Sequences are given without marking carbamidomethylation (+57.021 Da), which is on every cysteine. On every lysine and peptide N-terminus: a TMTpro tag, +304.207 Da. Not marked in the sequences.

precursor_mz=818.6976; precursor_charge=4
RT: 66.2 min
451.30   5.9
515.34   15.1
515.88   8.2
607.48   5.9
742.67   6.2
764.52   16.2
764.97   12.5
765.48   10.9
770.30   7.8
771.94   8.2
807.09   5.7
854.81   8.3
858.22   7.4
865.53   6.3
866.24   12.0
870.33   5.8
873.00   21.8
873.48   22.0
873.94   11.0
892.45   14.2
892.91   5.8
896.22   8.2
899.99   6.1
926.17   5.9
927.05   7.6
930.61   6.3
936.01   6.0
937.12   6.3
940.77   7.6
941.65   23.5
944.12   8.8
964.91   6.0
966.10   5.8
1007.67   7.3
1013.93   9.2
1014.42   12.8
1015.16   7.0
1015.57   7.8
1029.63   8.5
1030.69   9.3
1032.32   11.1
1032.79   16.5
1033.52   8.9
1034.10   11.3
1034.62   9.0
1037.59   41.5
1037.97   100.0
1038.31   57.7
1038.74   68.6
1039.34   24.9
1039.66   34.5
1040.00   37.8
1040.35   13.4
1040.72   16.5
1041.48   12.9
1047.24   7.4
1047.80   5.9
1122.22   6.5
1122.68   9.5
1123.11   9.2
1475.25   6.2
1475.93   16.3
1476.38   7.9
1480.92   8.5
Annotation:
* 451.30 = y1+ +K
* 940.77 = y3+ +GK
* 607.48 = y5++ +CL
* 764.52 = y7++ +WQ
* 1122.22 = y13++
* 1029.63 = b3+ +YEK
* 515.34 = b3++
* 771.94 = b7++
* 873.00 = b9++ +SD
Rank 1: YEKPQCQSDWQCLGKK [very likely]
Modified residues: only the fixed ones | Elemental formula: C120[13C]28H235N29[15N]8O40S2 | Matched intensity: 10% | Bonds covered: 6 of 15 | Measured neutral mass: 3270.761 Da | Order not fixed by the main ion series: Y1-K3, P4-Q7, S8-D9, W10-Q11, C12-L13, G14-K15

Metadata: Sample from Macaca mulatta. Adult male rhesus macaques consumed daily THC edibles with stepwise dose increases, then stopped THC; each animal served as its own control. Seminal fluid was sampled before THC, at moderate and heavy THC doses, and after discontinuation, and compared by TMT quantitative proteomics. Recorded for this sample: run type: fraction series; material: seminal fluid; mixed conditions: pre-THC, moderate THC, heavy THC and post-discontinuation samples plus pooled reference. For digestion, trypsin was used. Measured on Orbitrap Fusion. Fragment masses are of low resolution, good to about 0.5 m/z.